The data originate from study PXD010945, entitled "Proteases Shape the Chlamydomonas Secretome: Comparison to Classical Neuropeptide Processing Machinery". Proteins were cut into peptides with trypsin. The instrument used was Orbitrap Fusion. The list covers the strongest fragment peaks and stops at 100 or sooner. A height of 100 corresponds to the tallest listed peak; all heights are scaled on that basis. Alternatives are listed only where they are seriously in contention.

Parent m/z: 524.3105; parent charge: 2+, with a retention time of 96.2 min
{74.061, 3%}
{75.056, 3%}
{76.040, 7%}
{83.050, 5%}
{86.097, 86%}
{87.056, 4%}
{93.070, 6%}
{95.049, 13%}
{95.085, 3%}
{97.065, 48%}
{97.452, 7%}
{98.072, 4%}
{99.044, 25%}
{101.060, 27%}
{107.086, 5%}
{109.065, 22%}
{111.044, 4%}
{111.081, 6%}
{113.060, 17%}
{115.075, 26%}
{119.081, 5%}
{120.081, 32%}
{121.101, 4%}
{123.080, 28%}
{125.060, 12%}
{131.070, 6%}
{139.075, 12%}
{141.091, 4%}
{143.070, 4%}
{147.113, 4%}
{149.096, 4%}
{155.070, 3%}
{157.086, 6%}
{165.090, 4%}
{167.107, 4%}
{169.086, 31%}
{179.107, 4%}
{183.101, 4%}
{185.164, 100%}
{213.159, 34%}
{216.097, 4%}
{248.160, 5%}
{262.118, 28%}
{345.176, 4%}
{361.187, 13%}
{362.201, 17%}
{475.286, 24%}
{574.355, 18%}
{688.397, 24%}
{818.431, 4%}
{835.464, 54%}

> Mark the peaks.
74.061 T immonium; 86.097 L/I immonium; 87.056 N immonium; 120.081 F immonium; 147.113 y1; 185.164 a2; 213.159 b2; 216.097 int(NT); 248.160 y2; 262.118 int(FN); 345.176 y3-NH3; 361.187 int(VFN); 362.201 y3; 475.286 y4; 574.355 y5; 688.397 y6; 818.431 y7-NH3; 835.464 y7

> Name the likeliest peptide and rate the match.
LVFNVLNTK
Confidence: 90%
Next best: none in contention

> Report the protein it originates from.
Uncharacterized protein (CHLRE_10g423800v5, A8ICD8), residues 29 to 37.

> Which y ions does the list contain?
y1, y2, y3, y4, y5, y6 and y7.

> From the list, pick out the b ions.
b2.

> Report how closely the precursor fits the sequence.
That is an error of -5.7 ppm, since the calculated m/z is 524.3135.